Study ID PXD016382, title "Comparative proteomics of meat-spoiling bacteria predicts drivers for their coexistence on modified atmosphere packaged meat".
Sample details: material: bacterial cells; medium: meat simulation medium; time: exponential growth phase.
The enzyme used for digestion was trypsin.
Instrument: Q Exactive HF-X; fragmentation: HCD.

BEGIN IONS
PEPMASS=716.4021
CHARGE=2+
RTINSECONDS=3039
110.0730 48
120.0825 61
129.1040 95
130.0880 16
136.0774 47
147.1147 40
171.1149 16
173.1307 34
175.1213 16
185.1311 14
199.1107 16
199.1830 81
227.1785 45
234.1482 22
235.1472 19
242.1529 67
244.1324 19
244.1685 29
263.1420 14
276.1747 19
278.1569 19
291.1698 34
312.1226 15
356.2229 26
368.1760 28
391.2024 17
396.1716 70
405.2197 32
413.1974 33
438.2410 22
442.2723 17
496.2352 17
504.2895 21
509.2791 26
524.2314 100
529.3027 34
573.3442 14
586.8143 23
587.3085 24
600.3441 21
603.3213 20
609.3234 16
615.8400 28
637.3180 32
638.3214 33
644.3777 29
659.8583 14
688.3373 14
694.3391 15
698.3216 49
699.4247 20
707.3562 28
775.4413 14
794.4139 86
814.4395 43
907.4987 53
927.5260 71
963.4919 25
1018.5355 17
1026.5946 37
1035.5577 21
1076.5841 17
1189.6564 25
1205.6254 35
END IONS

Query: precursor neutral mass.
Subtract 1.00728 from the m/z and multiply the result by 2: 1430.790 Da.

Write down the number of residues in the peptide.
Number of residues: 12.

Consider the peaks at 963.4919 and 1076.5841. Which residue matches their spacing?
Delta = 113.0922; match: leucine or isoleucine (L/I) (residue mass 113.0841).

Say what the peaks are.
147.1147 is y1 +K, 278.1569 is y2 +M, 963.4919 is y8, 1076.5841 is y9 +L, 1205.6254 is y10 +E, 603.3213 is y10++, 659.8583 is y11++ +I, 227.1785 is b2 +LI, 356.2229 is b3 +E, 129.1040 is y1-H2O, 130.0880 is y1-NH3, 199.1830 is a2

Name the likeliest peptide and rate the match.
LIELADKLEEMK [almost certain]
Probably mixed in: GAIYVIDVASPTPK [z=2] - 242.1529 is b3, 244.1685 is y2, 405.2197 is b4, 442.2723 is y4, 504.2895 is b5, 529.3027 is y5, 600.3441 is y6, 814.4395 is y8, 927.5260 is y9, 1026.5946 is y10, 1189.6564 is y11